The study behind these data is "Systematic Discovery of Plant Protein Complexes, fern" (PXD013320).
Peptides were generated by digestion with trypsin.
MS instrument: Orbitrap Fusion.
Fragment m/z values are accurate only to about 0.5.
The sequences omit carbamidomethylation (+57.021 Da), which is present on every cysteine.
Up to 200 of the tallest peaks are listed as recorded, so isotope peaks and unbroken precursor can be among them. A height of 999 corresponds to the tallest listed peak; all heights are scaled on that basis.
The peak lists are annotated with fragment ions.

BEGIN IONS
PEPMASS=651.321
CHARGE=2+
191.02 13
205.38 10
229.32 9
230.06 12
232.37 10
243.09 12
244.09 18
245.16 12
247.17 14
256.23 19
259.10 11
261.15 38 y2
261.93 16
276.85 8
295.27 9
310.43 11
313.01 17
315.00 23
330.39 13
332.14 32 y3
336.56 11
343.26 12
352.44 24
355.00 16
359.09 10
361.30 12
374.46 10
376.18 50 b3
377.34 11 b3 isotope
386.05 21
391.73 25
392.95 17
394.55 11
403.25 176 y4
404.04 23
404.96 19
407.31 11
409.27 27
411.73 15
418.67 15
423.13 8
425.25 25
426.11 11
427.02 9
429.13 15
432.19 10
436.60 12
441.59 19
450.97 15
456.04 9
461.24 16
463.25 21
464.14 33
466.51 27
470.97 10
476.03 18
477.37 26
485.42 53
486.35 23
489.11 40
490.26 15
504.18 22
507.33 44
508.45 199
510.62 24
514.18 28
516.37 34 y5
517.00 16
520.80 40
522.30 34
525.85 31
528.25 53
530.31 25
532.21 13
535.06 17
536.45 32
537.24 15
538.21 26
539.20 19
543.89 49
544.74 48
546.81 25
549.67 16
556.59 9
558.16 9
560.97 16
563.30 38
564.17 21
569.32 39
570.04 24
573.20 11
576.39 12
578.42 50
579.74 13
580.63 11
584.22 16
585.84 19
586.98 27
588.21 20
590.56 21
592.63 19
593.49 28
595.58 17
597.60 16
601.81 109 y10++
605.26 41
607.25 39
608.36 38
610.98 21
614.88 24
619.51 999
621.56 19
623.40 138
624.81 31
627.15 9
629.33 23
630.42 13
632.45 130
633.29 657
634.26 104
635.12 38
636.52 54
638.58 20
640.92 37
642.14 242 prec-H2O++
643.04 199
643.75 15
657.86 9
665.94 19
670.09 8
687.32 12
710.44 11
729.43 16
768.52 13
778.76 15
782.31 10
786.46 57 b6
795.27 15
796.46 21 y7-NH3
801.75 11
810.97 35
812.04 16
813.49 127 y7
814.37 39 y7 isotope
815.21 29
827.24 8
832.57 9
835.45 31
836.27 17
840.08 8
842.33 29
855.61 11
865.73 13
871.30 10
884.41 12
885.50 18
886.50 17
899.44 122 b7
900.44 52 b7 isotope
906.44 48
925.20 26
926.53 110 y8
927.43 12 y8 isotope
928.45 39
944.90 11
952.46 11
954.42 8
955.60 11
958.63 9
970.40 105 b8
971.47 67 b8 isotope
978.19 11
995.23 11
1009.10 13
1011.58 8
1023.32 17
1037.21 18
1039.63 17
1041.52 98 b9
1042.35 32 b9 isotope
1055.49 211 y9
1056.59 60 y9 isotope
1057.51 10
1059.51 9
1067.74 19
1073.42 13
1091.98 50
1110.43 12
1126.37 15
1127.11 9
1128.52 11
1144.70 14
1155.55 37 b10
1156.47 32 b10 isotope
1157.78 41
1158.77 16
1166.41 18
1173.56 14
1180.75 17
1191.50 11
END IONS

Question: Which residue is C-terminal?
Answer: K, lysine.

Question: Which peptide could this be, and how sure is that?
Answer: VM[Oxidation]ELCHIAANK
How sure: 0.99
Alternative assignments: nothing close